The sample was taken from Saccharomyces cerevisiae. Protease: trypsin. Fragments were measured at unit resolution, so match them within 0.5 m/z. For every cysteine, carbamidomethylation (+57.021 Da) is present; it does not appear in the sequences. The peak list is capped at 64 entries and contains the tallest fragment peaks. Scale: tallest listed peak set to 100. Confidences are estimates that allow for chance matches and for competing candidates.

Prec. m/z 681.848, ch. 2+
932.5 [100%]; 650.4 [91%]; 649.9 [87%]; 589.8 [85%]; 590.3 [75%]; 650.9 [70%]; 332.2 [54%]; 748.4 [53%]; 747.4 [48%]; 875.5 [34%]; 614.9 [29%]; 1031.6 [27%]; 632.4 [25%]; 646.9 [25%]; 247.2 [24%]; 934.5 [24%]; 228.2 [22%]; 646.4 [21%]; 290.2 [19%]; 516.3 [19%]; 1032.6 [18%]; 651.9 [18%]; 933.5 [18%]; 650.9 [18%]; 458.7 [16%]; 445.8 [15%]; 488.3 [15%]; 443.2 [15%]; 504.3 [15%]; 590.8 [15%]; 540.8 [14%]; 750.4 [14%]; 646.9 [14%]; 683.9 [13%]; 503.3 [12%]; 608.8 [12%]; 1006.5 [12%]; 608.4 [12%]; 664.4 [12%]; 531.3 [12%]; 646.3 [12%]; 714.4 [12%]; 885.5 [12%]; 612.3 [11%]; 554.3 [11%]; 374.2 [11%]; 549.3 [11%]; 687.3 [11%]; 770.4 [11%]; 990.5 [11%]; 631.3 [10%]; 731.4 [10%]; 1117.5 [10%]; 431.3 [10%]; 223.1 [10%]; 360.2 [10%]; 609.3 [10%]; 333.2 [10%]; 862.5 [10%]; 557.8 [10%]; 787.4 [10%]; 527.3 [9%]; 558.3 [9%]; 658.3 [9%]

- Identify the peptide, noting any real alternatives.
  {"ALM(+15.99)VGKDEEQVK": "confident"}

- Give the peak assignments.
  * 503.3 = y4
* 632.4 = y5
* 747.4 = y6
* 875.5 = y7
* 932.5 = y8
* 1031.6 = y9
* 516.3 = y9 2+
* 589.8 = y10 2+
* 646.4 = y11 2+
* 332.2 = b3
* 431.3 = b4
* 488.3 = b5
* 731.4 = b7
* 1117.5 = b10
* 228.2 = y2-H2O
* 714.4 = b7-NH3
* 374.2 = y3 or y6 2+
* 933.5 = y8 M+1
* 1032.6 = y9 M+1

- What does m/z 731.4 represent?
  The peak at m/z 731.4 belongs to b7, i.e. the first 7 residues (ALMVGKD), charge 1+.

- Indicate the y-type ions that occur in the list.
  y4, y5, y6, y7, y8, y9, y10 and y11.

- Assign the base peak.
  The ion at m/z 932.5 is y8, corresponding to the last 8 residues (GKDEEQVK), charge 1+.